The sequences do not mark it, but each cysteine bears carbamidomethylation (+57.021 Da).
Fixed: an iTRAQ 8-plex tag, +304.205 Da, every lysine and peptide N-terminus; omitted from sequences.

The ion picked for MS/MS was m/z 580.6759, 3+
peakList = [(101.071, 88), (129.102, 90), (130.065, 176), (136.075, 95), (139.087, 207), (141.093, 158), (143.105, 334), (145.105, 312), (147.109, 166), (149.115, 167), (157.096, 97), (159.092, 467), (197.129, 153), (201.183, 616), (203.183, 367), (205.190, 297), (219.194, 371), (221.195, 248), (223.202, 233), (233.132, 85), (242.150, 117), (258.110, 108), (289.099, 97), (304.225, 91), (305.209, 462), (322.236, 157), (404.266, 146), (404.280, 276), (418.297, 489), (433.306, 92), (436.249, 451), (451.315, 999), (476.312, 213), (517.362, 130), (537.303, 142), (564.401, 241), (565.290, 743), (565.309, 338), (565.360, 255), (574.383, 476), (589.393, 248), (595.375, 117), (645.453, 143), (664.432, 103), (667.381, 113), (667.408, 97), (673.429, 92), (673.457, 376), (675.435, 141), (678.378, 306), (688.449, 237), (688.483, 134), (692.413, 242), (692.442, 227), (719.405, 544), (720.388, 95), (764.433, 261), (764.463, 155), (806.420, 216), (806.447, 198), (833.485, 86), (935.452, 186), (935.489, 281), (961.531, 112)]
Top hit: MEIQEIQLK
Reliability: 60%
Not ruled out: MELQEIQLK, probability 35%
Mass alone cannot separate the I and L versions.
Precursor neutral mass: 1739.006 Da
Peaks accounted for (top candidate):
101.071  immonium Q
305.209  cleaved tag
433.306  y1-H2O
436.249  b1
451.315  y1
537.303  a2
564.401  y2
565.290  b2
675.435  y3-NH3
678.378  b3
806.447  b4
935.489  b5

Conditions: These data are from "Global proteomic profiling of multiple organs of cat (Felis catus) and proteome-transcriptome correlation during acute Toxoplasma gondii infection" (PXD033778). Source organism: Felis catus. Conditions of this sample: time: 7 days post-infection. Protein digestion was performed with trypsin. MS used: TripleTOF 5600.